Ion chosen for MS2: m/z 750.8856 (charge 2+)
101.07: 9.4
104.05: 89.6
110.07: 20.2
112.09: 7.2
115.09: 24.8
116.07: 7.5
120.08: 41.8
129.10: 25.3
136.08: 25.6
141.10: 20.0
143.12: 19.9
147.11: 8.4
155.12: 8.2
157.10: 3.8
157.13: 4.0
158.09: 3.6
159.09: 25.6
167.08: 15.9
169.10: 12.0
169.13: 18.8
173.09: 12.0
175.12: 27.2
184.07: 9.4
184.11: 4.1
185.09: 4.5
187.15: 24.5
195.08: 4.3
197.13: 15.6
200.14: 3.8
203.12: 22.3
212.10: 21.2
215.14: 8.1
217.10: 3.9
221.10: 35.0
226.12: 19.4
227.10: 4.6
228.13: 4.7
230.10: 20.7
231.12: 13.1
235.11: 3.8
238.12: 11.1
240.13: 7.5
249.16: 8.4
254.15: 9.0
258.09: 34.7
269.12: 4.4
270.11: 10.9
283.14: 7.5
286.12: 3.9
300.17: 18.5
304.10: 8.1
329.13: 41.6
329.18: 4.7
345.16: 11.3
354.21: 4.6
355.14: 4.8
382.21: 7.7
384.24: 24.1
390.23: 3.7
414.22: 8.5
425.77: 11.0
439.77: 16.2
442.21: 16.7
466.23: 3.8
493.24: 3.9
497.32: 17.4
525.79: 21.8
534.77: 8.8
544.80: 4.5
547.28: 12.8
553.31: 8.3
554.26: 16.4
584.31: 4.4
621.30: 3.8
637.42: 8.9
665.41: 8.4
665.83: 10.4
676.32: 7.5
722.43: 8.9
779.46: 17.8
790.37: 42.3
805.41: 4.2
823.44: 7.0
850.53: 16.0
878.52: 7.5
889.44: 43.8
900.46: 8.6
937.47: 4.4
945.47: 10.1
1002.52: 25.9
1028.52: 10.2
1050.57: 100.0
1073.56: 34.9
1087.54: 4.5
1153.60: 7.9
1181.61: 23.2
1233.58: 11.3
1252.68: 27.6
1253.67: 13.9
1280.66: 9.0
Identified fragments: y2 at 221.10, b2 at 228.13, b3 at 384.24, b4 at 497.32, b6 at 665.41, b7 at 722.43, b8 at 779.46, b8^2 at 390.23, b9 at 878.52, b9^2 at 439.77, b11 at 1050.57, b11^2 at 525.79, b12 at 1181.61, b13 at 1280.66, a2 at 200.14, a6 at 637.42, a9 at 850.53, a13 at 1252.68, internal PAG at 226.12, internal PAGG at 283.14, internal GDM at 304.10, internal PAGGV at 382.21, imm M at 104.05, imm R-NH3 at 112.09
Proposed peptides: {"LNRLPAGGVGDMVMA": "99%"}
Formula: C63H109N19O19S2
Calculated monoisotopic mass: 1499.7589 Da
Precursor error: -1.5 ppm
Taxon: Neurospora crassa
Measured neutral mass: 1499.757 Da
Order not shown by the fragments: L1-N2, P5-A6, G10-D11, M14-A15

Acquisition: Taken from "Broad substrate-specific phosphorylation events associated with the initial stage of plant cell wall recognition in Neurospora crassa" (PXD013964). The sample was sourced from Neurospora crassa. Recorded for this sample: strain: FGSC 2489; genotype: wild type; medium: Vogel's salts, pre-grown on 2% sucrose; treatment: cellobiose; dose: 0.5%; time: 2 minute. Digestion enzyme: trypsin. Recorded on Q Exactive.